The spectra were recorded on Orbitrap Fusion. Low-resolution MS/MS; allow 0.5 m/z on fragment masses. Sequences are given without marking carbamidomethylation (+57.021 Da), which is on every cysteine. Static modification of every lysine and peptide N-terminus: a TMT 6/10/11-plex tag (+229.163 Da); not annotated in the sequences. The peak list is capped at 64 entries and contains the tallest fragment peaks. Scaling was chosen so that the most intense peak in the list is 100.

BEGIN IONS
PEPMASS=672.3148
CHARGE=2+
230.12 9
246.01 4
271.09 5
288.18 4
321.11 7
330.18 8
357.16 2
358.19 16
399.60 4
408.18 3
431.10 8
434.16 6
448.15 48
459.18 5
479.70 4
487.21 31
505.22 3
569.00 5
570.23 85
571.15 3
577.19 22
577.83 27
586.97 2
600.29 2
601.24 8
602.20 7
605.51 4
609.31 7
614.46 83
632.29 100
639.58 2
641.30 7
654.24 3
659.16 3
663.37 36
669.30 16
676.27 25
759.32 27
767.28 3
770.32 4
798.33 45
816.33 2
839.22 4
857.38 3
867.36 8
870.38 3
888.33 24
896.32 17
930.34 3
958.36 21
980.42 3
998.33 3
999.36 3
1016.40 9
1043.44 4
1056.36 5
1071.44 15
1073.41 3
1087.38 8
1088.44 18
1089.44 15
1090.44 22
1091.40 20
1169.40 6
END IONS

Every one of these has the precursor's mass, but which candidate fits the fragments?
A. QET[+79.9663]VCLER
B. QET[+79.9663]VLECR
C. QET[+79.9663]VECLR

Chosen: C (QET[+79.9663]VECLR).

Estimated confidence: near certain
Explained peaks: {"271.09": "y(2)-NH3+", "288.18": "y(2)+", "330.18": "a(1)+", "358.19": "b(1)+", "431.10": "y(3)-NH3+", "448.15": "y(3)+", "459.18": "a(2)+", "487.21": "b(2)+", "570.23": "b(3)-H3PO4+", "571.15": "b(3)-H3PO4+ isotope", "577.19": "y(4)+", "659.16": "y(5)-NH3+", "663.37": "precursor-H2O++", "669.30": "b(4)-H3PO4+", "676.27": "y(5)+", "759.32": "y(6)-H3PO4+", "767.28": "b(4)+", "798.33": "b(5)-H3PO4+", "839.22": "y(6)-H2O+", "857.38": "y(6)+", "888.33": "y(7)-H3PO4+", "896.32": "b(5)+", "958.36": "b(6)-H3PO4+", "1056.36": "b(6)+", "1071.44": "b(7)-H3PO4+", "1169.40": "b(7)+"}